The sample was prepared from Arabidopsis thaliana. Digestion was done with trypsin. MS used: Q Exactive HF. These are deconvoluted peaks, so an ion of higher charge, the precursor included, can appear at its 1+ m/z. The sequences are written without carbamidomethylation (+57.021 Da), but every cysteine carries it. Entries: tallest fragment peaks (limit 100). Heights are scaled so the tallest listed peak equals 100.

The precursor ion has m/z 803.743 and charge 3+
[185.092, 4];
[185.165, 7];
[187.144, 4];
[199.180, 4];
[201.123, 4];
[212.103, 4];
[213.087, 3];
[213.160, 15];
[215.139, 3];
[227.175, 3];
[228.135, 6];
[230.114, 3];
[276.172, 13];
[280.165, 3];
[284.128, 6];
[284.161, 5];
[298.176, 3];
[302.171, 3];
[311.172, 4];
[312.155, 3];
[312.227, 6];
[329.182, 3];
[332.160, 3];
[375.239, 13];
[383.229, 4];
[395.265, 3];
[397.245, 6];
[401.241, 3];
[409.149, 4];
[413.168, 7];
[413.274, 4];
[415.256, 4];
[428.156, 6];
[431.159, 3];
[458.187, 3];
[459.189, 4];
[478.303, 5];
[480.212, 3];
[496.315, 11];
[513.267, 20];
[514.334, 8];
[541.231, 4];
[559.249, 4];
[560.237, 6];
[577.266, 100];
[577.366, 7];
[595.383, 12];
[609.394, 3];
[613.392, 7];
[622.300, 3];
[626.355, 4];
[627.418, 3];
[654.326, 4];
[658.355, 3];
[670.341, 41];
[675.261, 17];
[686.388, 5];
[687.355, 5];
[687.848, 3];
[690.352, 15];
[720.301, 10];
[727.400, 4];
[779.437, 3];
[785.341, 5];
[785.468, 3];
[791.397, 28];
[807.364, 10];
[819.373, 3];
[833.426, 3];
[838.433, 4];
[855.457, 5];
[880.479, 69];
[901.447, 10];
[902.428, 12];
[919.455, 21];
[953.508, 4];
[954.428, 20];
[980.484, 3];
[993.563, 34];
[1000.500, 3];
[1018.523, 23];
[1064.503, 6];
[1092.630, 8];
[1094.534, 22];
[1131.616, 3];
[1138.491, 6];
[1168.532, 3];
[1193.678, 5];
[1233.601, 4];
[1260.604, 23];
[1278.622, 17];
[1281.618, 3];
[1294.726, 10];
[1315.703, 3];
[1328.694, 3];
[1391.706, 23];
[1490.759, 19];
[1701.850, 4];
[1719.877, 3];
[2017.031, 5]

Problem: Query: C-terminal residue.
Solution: Lysine, i.e. K.

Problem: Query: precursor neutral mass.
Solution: First m/z − 1.00728, then × 3: 2408.207 Da.

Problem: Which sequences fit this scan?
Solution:
#1 FKVPDVM(+15.99)FNPSIVQTIPGM(+15.99)EK (confidence 99%)

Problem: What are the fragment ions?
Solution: internal PS 185.092; internal IV-28 185.165; internal TI-28 187.144; internal SI 201.123; y3^2 212.103; internal PD 213.087; internal IV 213.160; internal TI 215.139; b4-17^2 228.135; internal QT 230.114; b2 276.172; internal PSI-18 280.165; internal PSI 298.176; internal VQT-18 311.172; internal VPD 312.155; internal VQT 329.182; b3 375.239; internal PSIV 397.245; internal PGM(+15.99)E 431.159; internal PDVM(+15.99) 459.189; y4 480.212; y5-64 513.267; y5-18 559.249; y5-17 560.237; y5 577.266; y6-64 626.355; y12^2 658.355; b6 686.388; b12-18^2 687.355; b12-17^2 687.848; y6 690.352; internal PDVM(+15.99)FN 720.301; y7-64 727.400; y7 791.397; b7 833.426; y8-64 855.457; y8-18 901.447; y8-17 902.428; y8 919.455; b8 980.484; y9 1018.523; b9 1094.534; y10 1131.616; b11-18 1260.604; b11 1278.622; y12 1315.703; b12 1391.706; b13 1490.759; b15-18 1701.850; b15 1719.877

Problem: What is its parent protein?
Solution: Actin-related protein 4 (ARP4, Q84M92), residues 306 to 326; the same sequence is also encoded elsewhere (other genes: 3).

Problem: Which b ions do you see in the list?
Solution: b2, b3, b6, b7, b8, b9, b11, b12, b13 and b15.

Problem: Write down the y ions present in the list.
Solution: y3, y4, y5, y6, y7, y8, y9, y10 and y12.